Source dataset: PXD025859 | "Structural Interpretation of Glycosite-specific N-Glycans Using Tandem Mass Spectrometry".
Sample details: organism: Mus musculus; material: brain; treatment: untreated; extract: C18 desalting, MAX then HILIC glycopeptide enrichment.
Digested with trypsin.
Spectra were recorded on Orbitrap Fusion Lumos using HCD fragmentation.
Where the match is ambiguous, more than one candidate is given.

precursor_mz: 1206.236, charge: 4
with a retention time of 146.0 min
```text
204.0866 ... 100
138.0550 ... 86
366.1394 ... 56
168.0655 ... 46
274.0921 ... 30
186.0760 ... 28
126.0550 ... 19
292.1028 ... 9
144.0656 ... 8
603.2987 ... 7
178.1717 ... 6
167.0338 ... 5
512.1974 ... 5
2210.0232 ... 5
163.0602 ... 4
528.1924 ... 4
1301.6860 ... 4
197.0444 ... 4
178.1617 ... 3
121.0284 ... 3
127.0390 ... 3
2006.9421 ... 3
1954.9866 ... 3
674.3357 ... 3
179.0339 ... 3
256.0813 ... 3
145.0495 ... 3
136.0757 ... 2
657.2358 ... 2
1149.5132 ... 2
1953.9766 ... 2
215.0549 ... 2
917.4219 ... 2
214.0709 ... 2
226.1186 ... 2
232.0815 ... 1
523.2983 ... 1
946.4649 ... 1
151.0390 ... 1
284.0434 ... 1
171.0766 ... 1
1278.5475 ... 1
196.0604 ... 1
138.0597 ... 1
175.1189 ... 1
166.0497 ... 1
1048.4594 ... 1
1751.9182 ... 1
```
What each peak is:
204.0866: ox HexNAc
138.0550: ox HexNAc fragment
366.1394: ox HexHexNAc
168.0655: ox HexNAc-2H2O
274.0921: ox NeuAc-H2O
186.0760: ox HexNAc-H2O
292.1028: ox NeuAc
144.0656: ox HexNAc fragment
603.2987: y(5)
2210.0232: Y1
528.1924: ox Hex2HexNAc
2006.9421: Y0
674.3357: y(6)
657.2358: ox HexHexNAcNeuAc
1149.5132: y(10)
917.4219: y(8)
1278.5475: y(11)
1048.4594: y(9)
Proposed sequence: AVISMLNETMNEAPEETK, glycosylated (about 2814 Da of glycan, composition uncertain), taking the precursor as the M+1 isotope peak - 0.90
Measured neutral mass: 4820.915 Da